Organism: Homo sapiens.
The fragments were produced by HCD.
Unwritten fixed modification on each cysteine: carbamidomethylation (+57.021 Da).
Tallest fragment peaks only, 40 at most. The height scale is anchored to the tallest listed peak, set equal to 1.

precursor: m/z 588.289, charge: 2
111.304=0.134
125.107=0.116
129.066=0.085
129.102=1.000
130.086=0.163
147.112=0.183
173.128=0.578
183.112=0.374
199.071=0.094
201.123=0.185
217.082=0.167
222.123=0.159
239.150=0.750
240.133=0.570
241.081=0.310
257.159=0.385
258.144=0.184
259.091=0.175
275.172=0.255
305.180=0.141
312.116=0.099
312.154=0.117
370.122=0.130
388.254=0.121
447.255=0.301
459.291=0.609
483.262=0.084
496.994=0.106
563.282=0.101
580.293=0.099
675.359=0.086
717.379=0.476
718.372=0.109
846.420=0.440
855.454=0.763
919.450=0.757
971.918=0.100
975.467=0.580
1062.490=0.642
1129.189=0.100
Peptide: LSEEEEALQK
Certainty: 0.99
Alternatives: none
Elemental formula: C49H82N12O21 | Intensity explained: 60% | Backbone bonds with an ion: 8 of 9 | Protein match: Negative elongation factor E (NELFE, P18615)
Peak labels: y1-H2O (129.102), y1-NH3 (130.086), y1 (147.112), a2 (173.128), b2-H2O (183.112), int SE-H2O (199.071), b2 (201.123), int SE (217.082), int EE-H2O (241.081), y2-H2O (257.159), y2-NH3 (258.144), int EE (259.091), y2 (275.172), b3-H2O (312.154), y3 (388.254), y4 (459.291), y6 (717.379), y7 (846.420), y8 (975.467), y9 (1062.490)